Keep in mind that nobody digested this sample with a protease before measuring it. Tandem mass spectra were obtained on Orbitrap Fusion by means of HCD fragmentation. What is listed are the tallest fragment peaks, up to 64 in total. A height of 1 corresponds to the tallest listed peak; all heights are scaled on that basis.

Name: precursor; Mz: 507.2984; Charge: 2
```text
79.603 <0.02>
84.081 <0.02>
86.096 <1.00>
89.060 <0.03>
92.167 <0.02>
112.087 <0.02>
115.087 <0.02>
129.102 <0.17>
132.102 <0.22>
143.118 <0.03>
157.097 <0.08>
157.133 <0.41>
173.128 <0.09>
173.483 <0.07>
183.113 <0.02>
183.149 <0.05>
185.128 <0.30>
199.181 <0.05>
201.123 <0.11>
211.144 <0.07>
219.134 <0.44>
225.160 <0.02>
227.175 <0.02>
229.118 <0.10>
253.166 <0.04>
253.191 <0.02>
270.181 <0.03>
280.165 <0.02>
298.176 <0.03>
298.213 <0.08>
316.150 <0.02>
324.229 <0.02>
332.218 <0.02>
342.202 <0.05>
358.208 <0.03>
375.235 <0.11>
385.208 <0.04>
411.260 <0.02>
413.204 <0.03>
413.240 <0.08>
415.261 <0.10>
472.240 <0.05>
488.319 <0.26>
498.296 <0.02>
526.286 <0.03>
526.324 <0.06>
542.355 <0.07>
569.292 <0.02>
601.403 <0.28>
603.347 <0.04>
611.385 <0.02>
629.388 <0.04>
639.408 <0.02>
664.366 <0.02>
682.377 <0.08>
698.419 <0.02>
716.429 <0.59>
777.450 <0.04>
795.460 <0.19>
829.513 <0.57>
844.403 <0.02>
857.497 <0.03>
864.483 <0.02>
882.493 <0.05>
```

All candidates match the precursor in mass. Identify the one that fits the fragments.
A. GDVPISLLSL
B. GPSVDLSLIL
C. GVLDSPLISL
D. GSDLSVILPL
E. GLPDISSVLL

Choice C, GVLDSPLISL.

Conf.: 0.99
Marked peaks: 132.102 [y(1) +L]; 219.134 [y(2) +S]; 332.218 [y(3) +I]; 542.355 [y(5) +PL]; 629.388 [y(6) +S]; 857.497 [y(8) +LD]; 157.097 [b(2) +GV]; 270.181 [b(3) +L]; 385.208 [b(4) +D]; 472.240 [b(5) +S]; 569.292 [b(6) +P]; 682.377 [b(7) +L]; 795.460 [b(8) +I]; 882.493 [b(9) +S]; 201.123 [y(2)-H2O]; 664.366 [b(7)-H2O]; 777.450 [b(8)-H2O]; 864.483 [b(9)-H2O]; 129.102 [a(2)]; 498.296 [precursor-H2O++]; 183.149 [internal PL-CO]; 199.181 [internal LI-CO]; 211.144 [internal PL]; 227.175 [internal LI]; 229.118 [internal LD]; 280.165 [internal SPL-H2O]; 298.176 [internal SPL]; 316.150 [internal LDS]; 324.229 [internal PLI]; 411.260 [internal SPLI]; 413.204 [internal LDSP]; 86.096 [L/I immonium]
Probably co-isolated: ALLDIIRSL/2 at m/z 507.32, with 185.128 [b(2)]; 298.213 [b(3)]; 375.235 [y(3)]; 413.240 [b(4)]; 488.319 [y(4)]; 526.324 [b(5)]; 601.403 [y(5)]; 639.408 [b(6)]; 716.429 [y(6)]; 829.513 [y(7)]